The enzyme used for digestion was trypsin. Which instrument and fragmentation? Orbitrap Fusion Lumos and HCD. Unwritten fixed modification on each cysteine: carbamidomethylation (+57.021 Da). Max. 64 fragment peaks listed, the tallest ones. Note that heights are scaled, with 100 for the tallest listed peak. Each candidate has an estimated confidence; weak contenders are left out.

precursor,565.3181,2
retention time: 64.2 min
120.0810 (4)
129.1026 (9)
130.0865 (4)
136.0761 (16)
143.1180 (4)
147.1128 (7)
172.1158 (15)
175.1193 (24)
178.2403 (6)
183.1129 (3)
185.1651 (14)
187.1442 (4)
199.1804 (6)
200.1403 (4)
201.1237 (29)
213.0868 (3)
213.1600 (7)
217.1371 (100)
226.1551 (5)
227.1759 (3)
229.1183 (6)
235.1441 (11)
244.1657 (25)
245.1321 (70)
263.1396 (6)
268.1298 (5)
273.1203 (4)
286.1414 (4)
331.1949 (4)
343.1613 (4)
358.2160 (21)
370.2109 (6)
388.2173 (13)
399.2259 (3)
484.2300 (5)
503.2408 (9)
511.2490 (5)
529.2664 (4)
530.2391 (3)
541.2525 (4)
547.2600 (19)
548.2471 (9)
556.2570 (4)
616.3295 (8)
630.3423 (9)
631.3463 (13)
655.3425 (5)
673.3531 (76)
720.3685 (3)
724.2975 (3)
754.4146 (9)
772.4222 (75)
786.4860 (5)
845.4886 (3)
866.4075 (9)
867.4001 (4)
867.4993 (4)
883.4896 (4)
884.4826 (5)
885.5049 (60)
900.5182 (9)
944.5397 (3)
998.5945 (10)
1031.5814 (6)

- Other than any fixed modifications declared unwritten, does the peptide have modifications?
  Reportable modification: yes; deamidation on N7.

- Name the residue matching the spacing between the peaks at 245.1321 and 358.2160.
  The gap is 113.0839, which matches leucine or isoleucine (L/I), residue mass 113.0841.

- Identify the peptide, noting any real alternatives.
  MLIVGLN(+0.98)GSPK (0.99)

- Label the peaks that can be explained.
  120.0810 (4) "?"
129.1026 (9) "y1-H2O"
130.0865 (4) "y1-NH3"
136.0761 (16) "?"
143.1180 (4) "?"
147.1128 (7) "y1"
172.1158 (15) "?"
175.1193 (24) "?"
178.2403 (6) "?"
183.1129 (3) "?"
185.1651 (14) "internal IV-CO"
187.1442 (4) "?"
199.1804 (6) "internal LI-CO"
200.1403 (4) "?"
201.1237 (29) "internal LN(+0.98)-CO"
213.0868 (3) "?"
213.1600 (7) "internal IV"
217.1371 (100) "a2"
226.1551 (5) "y2-H2O"
227.1759 (3) "internal LI"
229.1183 (6) "internal LN(+0.98)"
235.1441 (11) "?"
244.1657 (25) "y2"
245.1321 (70) "b2"
263.1396 (6) "?"
268.1298 (5) "?"
273.1203 (4) "?"
286.1414 (4) "internal GLN(+0.98)"
331.1949 (4) "y3"
343.1613 (4) "internal GLN(+0.98)G"
358.2160 (21) "b3"
370.2109 (6) "y4-H2O"
388.2173 (13) "y4"
399.2259 (3) "?"
484.2300 (5) "?"
503.2408 (9) "y5"
511.2490 (5) "?"
529.2664 (4) "?"
530.2391 (3) "?"
541.2525 (4) "?"
547.2600 (19) "?"
548.2471 (9) "?"
556.2570 (4) "?"
616.3295 (8) "y6"
630.3423 (9) "?"
631.3463 (13) "?"
655.3425 (5) "y7-H2O"
673.3531 (76) "y7"
720.3685 (3) "?"
724.2975 (3) "?"
754.4146 (9) "y8-H2O"
772.4222 (75) "y8"
786.4860 (5) "?"
845.4886 (3) "?"
866.4075 (9) "?"
867.4001 (4) "?"
867.4993 (4) "y9-H2O"
883.4896 (4) "?"
884.4826 (5) "?"
885.5049 (60) "y9"
900.5182 (9) "?"
944.5397 (3) "?"
998.5945 (10) "y10"
1031.5814 (6) "?"

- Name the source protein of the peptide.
  NADPH-dependent FMN reductase (Moth_0621, Q2RKT8), residues 1 to 11 (other genes whose proteins hold it: 1).

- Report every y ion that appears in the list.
  y1, y2, y3, y4, y5, y6, y7, y8, y9 and y10.

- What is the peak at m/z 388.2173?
  The peak at m/z 388.2173 belongs to y4, i.e. the last 4 residues (GSPK), charge 1+.

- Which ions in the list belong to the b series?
  b2 and b3.